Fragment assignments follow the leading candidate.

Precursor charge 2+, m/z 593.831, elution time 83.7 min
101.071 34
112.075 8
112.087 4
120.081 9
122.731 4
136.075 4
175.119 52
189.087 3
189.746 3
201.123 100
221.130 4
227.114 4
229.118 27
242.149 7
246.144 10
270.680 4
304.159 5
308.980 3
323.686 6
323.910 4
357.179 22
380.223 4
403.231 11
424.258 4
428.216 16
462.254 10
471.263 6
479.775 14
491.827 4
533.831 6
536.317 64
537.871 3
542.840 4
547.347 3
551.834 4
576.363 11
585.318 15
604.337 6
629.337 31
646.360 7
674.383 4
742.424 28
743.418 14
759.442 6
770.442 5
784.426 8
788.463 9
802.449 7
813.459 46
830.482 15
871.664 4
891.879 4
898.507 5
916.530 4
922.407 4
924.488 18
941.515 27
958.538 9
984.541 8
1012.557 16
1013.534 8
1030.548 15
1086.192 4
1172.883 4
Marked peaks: 101.071 = imm Q; 112.087 = imm R-NH3; 175.119 = y(1)+; 201.123 = a(2)+; 229.118 = b(2)+; 242.149 = internal LQ; 304.159 = y(2)+; 323.686 = y(5)++; 357.179 = b(3)+; 380.223 = y(6)++; 403.231 = y(3)+; 428.216 = b(4)+; 471.263 = y(8)-NH3++; 479.775 = y(8)++; 536.317 = y(9)++; 585.318 = parent-NH3++; 629.337 = y(5)-NH3+; 646.360 = y(5)+; 742.424 = y(6)-NH3+; 759.442 = y(6)+; 784.426 = b(7)+; 813.459 = y(7)-NH3+; 830.482 = y(7)+; 941.515 = y(8)-NH3+; 958.538 = y(8)+; 984.541 = a(9)+; 1012.557 = b(9)+
Candidate: DLQALSRVER
Confidence: 99%
PTMs: none; Explained intensity: 72%; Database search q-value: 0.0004; Source protein: Sarcoplasmic/endoplasmic reticulum calcium ATPase 3 (ATP2A3, Q93084); Protein positions: 458-467; Protein's organism: Homo sapiens

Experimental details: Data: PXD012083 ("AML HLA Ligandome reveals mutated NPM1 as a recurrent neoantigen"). The analysed material came from Homo sapiens. Proteolytic digestion was not part of the sample preparation. Frag. method: HCD.